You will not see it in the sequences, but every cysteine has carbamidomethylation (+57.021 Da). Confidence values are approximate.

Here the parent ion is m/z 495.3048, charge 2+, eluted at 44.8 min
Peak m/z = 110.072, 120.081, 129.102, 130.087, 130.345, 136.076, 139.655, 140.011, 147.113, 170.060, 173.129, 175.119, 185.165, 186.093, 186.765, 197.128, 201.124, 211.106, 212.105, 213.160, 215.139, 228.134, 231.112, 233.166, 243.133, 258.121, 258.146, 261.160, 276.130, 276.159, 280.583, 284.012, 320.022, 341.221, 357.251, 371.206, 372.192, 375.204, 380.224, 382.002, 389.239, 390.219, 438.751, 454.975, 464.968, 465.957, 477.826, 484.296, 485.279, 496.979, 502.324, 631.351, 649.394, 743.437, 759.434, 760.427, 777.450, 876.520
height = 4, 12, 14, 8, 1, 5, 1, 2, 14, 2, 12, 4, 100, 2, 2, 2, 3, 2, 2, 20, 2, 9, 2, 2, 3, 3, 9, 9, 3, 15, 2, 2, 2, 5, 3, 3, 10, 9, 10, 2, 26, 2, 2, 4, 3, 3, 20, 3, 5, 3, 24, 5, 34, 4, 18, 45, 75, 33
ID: IVQFLLEK
Posterior probability: 99%
Modifications: none
Molecular formula: C48H80N10O12
Monoisotopic mass: 988.5957 Da
Error: -0.7 ppm
Intensity explained: 79%
Bond coverage: 7 of 7
Protein match: NAD-capped RNA hydrolase NUDT12 (NUDT12, Q9BQG2)
Residues: 61-68
Taxon: Homo sapiens
Assigned peaks: 185.165 a2 | 777.450 y6 | 760.427 y6-NH3 | 649.394 y5 | 876.520 y7 | 389.239 y3 | 502.324 y4 | 213.160 b2 | 759.434 y6-H2O | 276.159 y2 | 147.113 y1 | 129.102 y1-H2O | 120.081 Imm-F | 380.224 y6-H2O^2 | 375.204 int. VQF | 261.160 int. FL | 258.146 y2-H2O | 228.134 int. VQ | 130.087 y1-NH3 | 341.221 b3 | 243.133 int. LE | 215.139 int. LE-CO | 233.166 int. FL-CO

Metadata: The sample was taken from Homo sapiens. The experiment used HCD for fragmentation.